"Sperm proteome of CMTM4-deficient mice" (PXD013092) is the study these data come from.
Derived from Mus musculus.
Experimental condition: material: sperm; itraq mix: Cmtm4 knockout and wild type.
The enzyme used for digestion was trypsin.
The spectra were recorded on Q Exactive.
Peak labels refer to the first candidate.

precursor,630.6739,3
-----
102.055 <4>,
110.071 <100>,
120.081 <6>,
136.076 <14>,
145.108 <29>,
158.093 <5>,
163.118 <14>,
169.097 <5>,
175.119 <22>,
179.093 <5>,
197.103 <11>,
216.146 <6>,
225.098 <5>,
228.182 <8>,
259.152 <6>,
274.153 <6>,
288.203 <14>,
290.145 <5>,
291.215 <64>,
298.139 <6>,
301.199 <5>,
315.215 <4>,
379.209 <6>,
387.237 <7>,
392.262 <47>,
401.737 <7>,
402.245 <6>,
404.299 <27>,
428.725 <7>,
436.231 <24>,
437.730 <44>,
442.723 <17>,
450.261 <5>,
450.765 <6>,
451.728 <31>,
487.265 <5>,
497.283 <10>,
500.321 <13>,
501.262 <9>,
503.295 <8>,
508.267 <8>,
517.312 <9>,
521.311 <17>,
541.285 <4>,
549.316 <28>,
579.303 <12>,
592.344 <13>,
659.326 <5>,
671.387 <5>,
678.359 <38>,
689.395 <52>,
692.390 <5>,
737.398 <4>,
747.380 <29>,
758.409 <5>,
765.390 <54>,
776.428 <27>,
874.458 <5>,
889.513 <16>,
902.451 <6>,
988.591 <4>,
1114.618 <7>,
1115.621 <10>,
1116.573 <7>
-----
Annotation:
110.071	H immonium
291.215	y1
765.390	b6
689.395	y5
392.262	y2
678.359	b5
451.728	b7(2+)
145.108	cleaved tag
747.380	b6-H2O
549.316	b4
776.428	y6
436.231	b3
442.723	b7-H2O(2+)
521.311	y3
889.513	y7
136.076	Y immonium
592.344	y4
197.103	int. SH-CO
501.262	b8(2+)
503.295	y3-H2O
379.209	b2
298.139	int. PAE
902.451	b7
216.146	b1
169.097	int. PA
225.098	int. SH
874.458	a7
671.387	y5-H2O
102.055	E immonium
737.398	a6
Interpretation: [+144.1021]-AYGIESHVLSPAETK[+144.1021]
Match confidence: fairly high
Chemical formula: C79[13C]6H136N20[15N]2O26; Monoisotopic mass: 1889.0138 Da; Mass error: -7.4 ppm; Backbone bonds with an ion: 14 of 14; Protein: Sarcosine dehydrogenase, mitochondrial (Sardh, Q99LB7); Stretches of unproven order: none